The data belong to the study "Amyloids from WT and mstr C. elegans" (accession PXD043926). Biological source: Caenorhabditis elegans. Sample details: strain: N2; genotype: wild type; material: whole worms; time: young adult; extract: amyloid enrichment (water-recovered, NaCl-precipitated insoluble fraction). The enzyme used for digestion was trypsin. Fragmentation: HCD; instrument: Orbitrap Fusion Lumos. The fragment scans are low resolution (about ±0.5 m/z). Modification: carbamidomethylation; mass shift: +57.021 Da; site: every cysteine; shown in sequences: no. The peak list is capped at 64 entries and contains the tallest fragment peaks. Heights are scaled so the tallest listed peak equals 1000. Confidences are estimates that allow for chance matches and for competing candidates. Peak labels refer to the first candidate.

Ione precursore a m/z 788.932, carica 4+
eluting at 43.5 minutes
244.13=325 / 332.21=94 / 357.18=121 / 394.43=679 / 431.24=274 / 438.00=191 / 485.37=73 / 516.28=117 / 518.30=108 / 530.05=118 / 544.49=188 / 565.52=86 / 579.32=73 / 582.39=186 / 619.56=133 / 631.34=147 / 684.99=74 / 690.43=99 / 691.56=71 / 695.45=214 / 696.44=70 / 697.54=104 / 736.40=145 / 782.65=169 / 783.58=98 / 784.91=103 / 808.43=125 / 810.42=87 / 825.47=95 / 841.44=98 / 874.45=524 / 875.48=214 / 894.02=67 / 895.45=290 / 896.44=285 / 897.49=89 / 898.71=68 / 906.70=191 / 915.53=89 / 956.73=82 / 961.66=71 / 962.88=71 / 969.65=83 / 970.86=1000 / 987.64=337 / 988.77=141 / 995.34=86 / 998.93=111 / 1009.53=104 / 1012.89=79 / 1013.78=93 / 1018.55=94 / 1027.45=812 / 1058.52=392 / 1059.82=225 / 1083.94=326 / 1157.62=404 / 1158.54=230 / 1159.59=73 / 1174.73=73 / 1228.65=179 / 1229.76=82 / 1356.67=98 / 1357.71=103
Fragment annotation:
244.13,y2 +PK
357.18,y3 +I
690.43,y6 +AYV
394.43,y7(2+) +P
874.45,y8 +S
438.00,y8(2+)
987.64,y9 +L
841.44,y15(2+)
962.88,y17(2+) +QD
998.93,y18(2+) +A
895.45,b7
1058.52,b8 +Y
530.05,b8(2+)
1157.62,b9 +V
579.32,b9(2+)
1228.65,b10 +A
1356.67,b11 +Q
736.40,b12(2+) +D
784.91,b13(2+) +P
906.70,b15(2+) +KD
1027.45,b17(2+) +QL
684.99,b17(3+)
1083.94,b18(2+) +L
969.65,y9-18
961.66,b16-18(2+)
1174.73,b20-18(2+)
970.86,b25(3+) or b16(2+)
875.48,y8 isotope
988.77,y9 isotope
1158.54,b9 isotope
1229.76,b10 isotope
1357.71,b11 isotope
Proposed peptides: {"AYLRDYLYVAQDPKDQLLLSPAYVIPK": "99%"}
PTMs: none
Formula: C149H230N34O41
Monoisotopic mass: 3151.6958 Da
Bonds covered: 15 of 26
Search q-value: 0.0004
Source protein: Probable 3-ketoacyl-CoA thiolase (hadb-1, P34255)